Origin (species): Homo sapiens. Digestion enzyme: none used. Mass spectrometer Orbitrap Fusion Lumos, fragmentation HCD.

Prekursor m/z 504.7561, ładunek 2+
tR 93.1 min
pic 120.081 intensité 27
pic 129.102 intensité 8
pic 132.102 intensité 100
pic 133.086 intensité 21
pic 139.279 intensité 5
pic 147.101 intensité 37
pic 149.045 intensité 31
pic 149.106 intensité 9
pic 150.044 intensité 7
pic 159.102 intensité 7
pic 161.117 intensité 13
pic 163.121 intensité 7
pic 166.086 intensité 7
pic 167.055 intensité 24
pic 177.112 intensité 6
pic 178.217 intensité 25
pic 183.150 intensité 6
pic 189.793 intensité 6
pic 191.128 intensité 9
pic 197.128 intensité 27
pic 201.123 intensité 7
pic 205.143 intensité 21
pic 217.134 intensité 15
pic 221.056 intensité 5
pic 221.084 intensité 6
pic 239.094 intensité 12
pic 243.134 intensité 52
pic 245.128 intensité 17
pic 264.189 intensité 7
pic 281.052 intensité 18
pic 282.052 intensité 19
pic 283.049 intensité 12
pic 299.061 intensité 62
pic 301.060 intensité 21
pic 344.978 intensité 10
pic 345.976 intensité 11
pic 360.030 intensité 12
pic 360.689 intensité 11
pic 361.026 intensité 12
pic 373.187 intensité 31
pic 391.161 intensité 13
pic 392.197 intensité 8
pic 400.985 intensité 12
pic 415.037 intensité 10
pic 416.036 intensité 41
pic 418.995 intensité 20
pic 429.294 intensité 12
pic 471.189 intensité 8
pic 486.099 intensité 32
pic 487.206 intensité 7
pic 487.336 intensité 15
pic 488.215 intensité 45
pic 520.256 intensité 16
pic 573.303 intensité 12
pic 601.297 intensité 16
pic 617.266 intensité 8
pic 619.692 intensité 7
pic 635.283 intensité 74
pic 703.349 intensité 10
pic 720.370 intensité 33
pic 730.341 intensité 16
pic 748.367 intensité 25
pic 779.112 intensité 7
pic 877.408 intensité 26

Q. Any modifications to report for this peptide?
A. Negative.

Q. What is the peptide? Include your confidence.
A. FPFQDIEL (prob. 98%)

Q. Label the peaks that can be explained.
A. 120.081 = immonium F, 132.102 = y1+, 217.134 = a2+, 243.134 = y2-H2O+, 245.128 = b2+, 373.187 = int PFQ, 391.161 = int FQD, 392.197 = b3+, 488.215 = int PFQD, 520.256 = b4+, 601.297 = int PFQDI, 617.266 = b5-H2O+, 635.283 = b5+, 720.370 = a6+, 730.341 = int PFQDIE, 748.367 = b6+, 877.408 = b7+

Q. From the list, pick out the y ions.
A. y1.

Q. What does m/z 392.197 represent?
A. m/z 392.197 is b3+: the first 3 residues (FPF), charge 1+.

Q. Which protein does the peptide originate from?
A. Exocyst complex component 6B (EXOC6B, Q9Y2D4), residues 472 to 479.